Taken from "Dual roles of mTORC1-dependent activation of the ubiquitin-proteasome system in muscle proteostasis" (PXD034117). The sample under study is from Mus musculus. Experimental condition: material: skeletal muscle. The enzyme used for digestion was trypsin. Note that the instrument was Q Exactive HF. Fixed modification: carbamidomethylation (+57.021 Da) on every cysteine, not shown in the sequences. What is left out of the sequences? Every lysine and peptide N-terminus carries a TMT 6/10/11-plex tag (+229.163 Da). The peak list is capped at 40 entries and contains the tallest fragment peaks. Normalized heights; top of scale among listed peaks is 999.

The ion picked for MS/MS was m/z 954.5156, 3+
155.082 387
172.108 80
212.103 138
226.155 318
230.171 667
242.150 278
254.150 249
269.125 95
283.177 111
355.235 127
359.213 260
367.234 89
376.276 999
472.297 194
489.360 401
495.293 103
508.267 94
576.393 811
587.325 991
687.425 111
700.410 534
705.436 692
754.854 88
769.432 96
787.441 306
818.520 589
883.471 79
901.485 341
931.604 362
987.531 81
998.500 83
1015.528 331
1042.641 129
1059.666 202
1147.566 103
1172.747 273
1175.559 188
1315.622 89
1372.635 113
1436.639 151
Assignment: ELDLSNNCM[Oxidation]GGPGVLQLLESLK (99%)
Calculated mass: 2860.5080 Da
Precursor error: +5.9 ppm
Explained intensity: 94%
Bond coverage: 17 of 21
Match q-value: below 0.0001
From protein: Ribonuclease inhibitor (Rnh1, Q91VI7)
Measured neutral mass: 2860.525 Da
Peaks accounted for:
int GP: 155.082
int GGP: 212.103
tag ion: 230.171
int LQ: 242.150
int PGV: 254.150
int GGPG: 269.125
int LQL: 355.235
b1: 359.213
int PGVL: 367.234
y1: 376.276
b2: 472.297
y2: 489.360
int PGVLQ: 495.293
y3: 576.393
b3: 587.325
y4-H2O: 687.425
b4: 700.410
y4: 705.436
b5-H2O: 769.432
b5: 787.441
y5: 818.520
b6-H2O: 883.471
b6: 901.485
y6: 931.604
a7: 987.531
b7-NH3: 998.500
b7: 1015.528
y7-NH3: 1042.641
y7: 1059.666
a8: 1147.566
y8: 1172.747
b8: 1175.559
b10-CH4SO: 1315.622
b11-CH4SO: 1372.635
b11: 1436.639